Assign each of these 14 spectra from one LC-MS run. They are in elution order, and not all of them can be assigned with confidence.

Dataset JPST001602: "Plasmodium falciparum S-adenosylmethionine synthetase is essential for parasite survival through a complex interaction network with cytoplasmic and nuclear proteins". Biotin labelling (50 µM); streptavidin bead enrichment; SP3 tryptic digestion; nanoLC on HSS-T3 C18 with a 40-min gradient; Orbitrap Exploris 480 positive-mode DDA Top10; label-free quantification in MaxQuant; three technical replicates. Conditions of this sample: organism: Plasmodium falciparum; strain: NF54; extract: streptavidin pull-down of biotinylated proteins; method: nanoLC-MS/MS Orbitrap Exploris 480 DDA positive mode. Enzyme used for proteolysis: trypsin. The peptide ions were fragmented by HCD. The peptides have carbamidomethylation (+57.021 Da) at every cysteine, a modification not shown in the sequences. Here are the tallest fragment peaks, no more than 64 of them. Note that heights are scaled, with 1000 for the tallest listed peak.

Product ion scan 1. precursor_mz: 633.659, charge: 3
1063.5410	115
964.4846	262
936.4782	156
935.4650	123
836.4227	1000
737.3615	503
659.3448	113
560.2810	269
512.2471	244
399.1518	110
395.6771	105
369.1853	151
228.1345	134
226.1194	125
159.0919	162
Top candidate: (ac)-SRPEPQVQVPEGDYKK
Chance of being right: 0.90
Alternatives: none close
Peaks accounted for: {"935.4650": "y8", "512.2471": "b4", "737.3615": "b6", "369.1853": "b6++", "836.4227": "b7", "964.4846": "b8", "1063.5410": "b9", "226.1194": "int(PQ)", "228.1345": "int(QV)", "399.1518": "int(PEGD)"}

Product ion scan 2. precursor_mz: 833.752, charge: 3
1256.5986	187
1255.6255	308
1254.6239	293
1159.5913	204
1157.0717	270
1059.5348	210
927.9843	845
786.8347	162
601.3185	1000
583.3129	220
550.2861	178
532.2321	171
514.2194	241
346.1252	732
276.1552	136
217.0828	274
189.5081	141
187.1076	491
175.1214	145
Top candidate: SVSEEIPVEEKNVSEEIPVEEK
Chance of being right: 0.90
Alternatives: none close
Peaks accounted for: {"276.1552": "y2", "601.3185": "y5", "1157.0717": "y20++", "187.1076": "b2", "532.2321": "b5", "583.3129": "y5-H2O", "1254.6239": "y11-H2O", "514.2194": "b5-H2O", "217.0828": "int(SE)", "346.1252": "int(SEE)", "1255.6255": "y11-H2O iso1"}

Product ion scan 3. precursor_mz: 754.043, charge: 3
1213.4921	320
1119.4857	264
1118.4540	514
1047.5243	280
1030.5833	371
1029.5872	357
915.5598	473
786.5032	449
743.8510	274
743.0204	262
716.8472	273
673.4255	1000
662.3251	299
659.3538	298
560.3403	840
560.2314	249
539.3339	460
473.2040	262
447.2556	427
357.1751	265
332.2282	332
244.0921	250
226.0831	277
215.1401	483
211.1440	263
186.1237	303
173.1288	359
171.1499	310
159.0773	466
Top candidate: DATNEHAYESLNELILDGKK
Chance of being right: 0.90
Alternatives: none close
Peaks accounted for: {"332.2282": "y3", "447.2556": "y4", "560.3403": "y5", "673.4255": "y6", "786.5032": "y7", "915.5598": "y8", "1029.5872": "y9", "1118.4540": "b10", "1213.4921": "b11-H2O", "159.0773": "a2", "186.1237": "int(GK)", "226.0831": "int(NE-H2O)", "244.0921": "int(NE)", "357.1751": "int(LNE)", "1030.5833": "y9 iso1"}

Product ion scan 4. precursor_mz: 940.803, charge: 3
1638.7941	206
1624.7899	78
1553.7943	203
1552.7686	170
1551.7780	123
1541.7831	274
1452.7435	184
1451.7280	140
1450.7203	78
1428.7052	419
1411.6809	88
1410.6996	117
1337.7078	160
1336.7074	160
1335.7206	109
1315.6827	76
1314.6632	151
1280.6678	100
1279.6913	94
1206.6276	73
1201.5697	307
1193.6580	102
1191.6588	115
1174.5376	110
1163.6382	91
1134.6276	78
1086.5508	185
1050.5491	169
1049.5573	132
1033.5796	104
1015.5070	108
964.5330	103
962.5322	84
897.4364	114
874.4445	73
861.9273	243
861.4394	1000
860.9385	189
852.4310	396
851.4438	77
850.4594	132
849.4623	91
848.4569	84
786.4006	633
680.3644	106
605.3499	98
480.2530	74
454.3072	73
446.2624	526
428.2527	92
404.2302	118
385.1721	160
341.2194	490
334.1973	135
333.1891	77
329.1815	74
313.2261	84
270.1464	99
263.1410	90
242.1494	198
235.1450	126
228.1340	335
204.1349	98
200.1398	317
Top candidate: VYFDPAHESGAINVNEIKENIFEGK
Chance of being right: 0.60
Alternatives: none close
Peaks accounted for: {"204.1349": "y2", "480.2530": "y4", "964.5330": "y8", "1206.6276": "y10", "263.1410": "b2", "1174.5376": "b11", "850.4594": "y15-H2O++", "235.1450": "a2", "1410.6996": "precursor++"}

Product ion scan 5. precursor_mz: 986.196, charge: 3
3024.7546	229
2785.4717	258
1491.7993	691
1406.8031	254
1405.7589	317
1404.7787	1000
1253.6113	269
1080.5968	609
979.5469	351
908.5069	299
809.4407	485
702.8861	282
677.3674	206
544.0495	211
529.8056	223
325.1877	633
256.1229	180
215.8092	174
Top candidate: SDQPVQQLKDNIVSPGGITAVGLYSLEK
Chance of being right: 0.90
Alternatives: none close
Peaks accounted for: {"809.4407": "y7", "908.5069": "y8", "979.5469": "y9", "1080.5968": "y10", "1404.7787": "y14", "702.8861": "y14++", "1491.7993": "y15", "1253.6113": "b11", "325.1877": "int(QPV)"}

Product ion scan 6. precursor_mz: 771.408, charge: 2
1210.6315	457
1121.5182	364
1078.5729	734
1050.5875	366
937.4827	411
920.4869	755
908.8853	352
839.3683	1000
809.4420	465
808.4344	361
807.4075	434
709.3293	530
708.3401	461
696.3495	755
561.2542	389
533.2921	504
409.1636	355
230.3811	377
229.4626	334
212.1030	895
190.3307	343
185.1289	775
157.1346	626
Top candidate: IAFCLQLYSDAIK
Chance of being right: 0.99
Alternatives: none close
Peaks accounted for: {"533.2921": "y5", "696.3495": "y6", "809.4420": "y7", "937.4827": "y8", "1050.5875": "y9", "1210.6315": "y10", "185.1289": "b2", "920.4869": "y8-NH3", "157.1346": "a2"}

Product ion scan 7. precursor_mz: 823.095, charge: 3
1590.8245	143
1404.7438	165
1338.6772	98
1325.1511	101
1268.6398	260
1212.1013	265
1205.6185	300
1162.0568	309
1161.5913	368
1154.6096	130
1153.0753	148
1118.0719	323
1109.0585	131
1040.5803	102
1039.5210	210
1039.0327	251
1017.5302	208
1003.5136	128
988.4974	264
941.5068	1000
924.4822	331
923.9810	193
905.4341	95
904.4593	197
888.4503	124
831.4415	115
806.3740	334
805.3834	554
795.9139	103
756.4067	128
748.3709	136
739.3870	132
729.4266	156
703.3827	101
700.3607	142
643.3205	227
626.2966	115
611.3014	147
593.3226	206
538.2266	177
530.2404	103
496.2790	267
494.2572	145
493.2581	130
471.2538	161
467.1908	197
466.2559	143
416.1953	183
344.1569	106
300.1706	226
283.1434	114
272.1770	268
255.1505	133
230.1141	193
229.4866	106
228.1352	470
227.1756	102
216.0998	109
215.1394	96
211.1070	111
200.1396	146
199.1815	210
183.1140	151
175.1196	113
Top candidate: NQTKLDGVFYFNVPDEVLVNR
Chance of being right: 0.90
Alternatives: none close
Peaks accounted for: {"175.1196": "y1", "729.4266": "y6", "941.5068": "y8", "471.2538": "y8++", "1040.5803": "y9", "1154.6096": "y10", "344.1569": "b3", "700.3607": "b6", "1003.5136": "b9", "924.4822": "y8-NH3", "739.3870": "b7-H2O", "493.2581": "b9-H2O++"}

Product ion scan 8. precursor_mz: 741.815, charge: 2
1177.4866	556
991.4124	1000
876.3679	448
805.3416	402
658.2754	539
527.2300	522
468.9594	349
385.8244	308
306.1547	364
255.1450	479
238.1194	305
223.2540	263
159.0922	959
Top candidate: SAFWDAFMCGYK
Chance of being right: 0.99
Alternatives: none close
Peaks accounted for: {"527.2300": "y4", "658.2754": "y5", "805.3416": "y6", "876.3679": "y7", "991.4124": "y8", "1177.4866": "y9", "159.0922": "imm W"}

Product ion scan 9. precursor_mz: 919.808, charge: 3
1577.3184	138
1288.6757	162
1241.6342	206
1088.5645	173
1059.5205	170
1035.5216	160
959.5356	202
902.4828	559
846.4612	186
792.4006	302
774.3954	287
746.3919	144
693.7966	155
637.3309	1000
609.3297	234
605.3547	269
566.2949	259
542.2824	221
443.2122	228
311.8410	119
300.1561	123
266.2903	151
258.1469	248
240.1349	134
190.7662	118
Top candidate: VAEELVEKVDEEVAEELVEKVDEK
Chance of being right: 0.90
Alternatives: none close
Peaks accounted for: {"846.4612": "y7", "959.5356": "y8", "1088.5645": "y9", "1288.6757": "y11", "300.1561": "b3", "542.2824": "b5", "1241.6342": "b11", "258.1469": "y2-H2O", "443.2122": "int(AEEL)"}

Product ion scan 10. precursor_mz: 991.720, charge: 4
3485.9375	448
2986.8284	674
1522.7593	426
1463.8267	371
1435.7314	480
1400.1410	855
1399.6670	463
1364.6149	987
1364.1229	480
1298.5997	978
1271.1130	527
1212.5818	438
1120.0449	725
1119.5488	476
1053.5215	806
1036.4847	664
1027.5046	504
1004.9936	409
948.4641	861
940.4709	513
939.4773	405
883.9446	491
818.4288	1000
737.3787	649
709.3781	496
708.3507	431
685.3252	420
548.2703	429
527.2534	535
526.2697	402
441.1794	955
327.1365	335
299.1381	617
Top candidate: YYNISLNNALAMGDGENDIEMLSGLTHSVGVHNASEK
Chance of being right: 0.90
Alternatives: none close
Peaks accounted for: {"548.2703": "y5", "685.3252": "y6", "940.4709": "y9", "1027.5046": "y10", "1435.7314": "y14", "1522.7593": "y15", "818.4288": "y16++", "883.9446": "y17++", "948.4641": "y18++", "1004.9936": "y19++", "1119.5488": "y21++", "1212.5818": "y23++", "1298.5997": "y25++", "1364.1229": "y26++", "1399.6670": "y27++", "327.1365": "b2", "441.1794": "b3", "939.4773": "y18-H2O++", "1053.5215": "y20-H2O++", "1036.4847": "b9-NH3", "299.1381": "a2", "1120.0449": "y21++ iso1", "1364.6149": "y26++ iso1"}

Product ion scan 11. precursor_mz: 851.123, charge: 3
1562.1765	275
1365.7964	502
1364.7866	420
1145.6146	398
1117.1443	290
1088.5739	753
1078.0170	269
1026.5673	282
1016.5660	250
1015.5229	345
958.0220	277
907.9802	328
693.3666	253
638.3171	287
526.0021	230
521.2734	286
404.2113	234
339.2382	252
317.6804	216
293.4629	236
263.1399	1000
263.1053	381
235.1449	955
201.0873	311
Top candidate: VYLFDVYTGEPLKIIEENGPVR
Chance of being right: 0.90
Alternatives: none close
Peaks accounted for: {"1026.5673": "y9", "1364.7866": "y12", "907.9802": "y16++", "1088.5739": "y19++", "263.1399": "b2", "638.3171": "b5", "235.1449": "a2", "263.1053": "int(FD)", "339.2382": "int(PLK)", "1365.7964": "y12 iso1"}

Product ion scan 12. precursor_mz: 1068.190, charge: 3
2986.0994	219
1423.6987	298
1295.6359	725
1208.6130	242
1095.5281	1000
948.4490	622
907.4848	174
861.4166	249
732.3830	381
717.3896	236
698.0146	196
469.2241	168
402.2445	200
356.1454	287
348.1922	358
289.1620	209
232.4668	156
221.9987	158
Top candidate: SIFVGNVDYSTQPEELQSLFSECGLINR
Chance of being right: 0.90
Alternatives: none close
Peaks accounted for: {"289.1620": "y2", "402.2445": "y3", "732.3830": "y6", "861.4166": "y7", "948.4490": "y8", "1095.5281": "y9", "1208.6130": "y10", "1295.6359": "y11", "1423.6987": "y12", "348.1922": "b3", "717.3896": "b7", "356.1454": "int(PEE)"}

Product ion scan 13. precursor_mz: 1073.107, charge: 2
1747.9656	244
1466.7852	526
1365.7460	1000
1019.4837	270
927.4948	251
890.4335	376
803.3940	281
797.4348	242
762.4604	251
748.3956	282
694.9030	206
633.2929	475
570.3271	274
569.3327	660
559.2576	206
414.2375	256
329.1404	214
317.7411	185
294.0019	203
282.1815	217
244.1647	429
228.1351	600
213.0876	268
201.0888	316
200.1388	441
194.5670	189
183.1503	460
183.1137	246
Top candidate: QVIGPIATPDLICVVPDLPK
Chance of being right: 0.90
Alternatives: none close
Peaks accounted for: {"244.1647": "y2", "569.3327": "y5", "927.4948": "y8", "1365.7460": "y12", "1466.7852": "y13", "1747.9656": "y16", "228.1351": "b2", "762.4604": "b8-H2O", "200.1388": "a2", "213.0876": "int(PD)", "282.1815": "int(PIA)"}

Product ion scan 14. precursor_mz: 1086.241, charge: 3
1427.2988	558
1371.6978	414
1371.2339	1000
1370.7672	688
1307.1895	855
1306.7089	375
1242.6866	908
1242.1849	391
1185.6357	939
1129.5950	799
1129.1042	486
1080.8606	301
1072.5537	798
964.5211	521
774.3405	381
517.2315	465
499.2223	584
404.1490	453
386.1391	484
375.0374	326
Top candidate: (ac)-METIQELILSEENKTNIAVLNLGTNDRR
Chance of being right: 0.90
Alternatives: none close
Peaks accounted for: {"964.5211": "y17++", "1072.5537": "y19++", "1129.1042": "y20++", "1185.6357": "y21++", "1242.1849": "y22++", "1306.7089": "y23++", "1427.2988": "y25++", "404.1490": "b3", "517.2315": "b4", "774.3405": "b6", "386.1391": "b3-H2O", "499.2223": "b4-H2O", "1242.6866": "y22++ iso1"}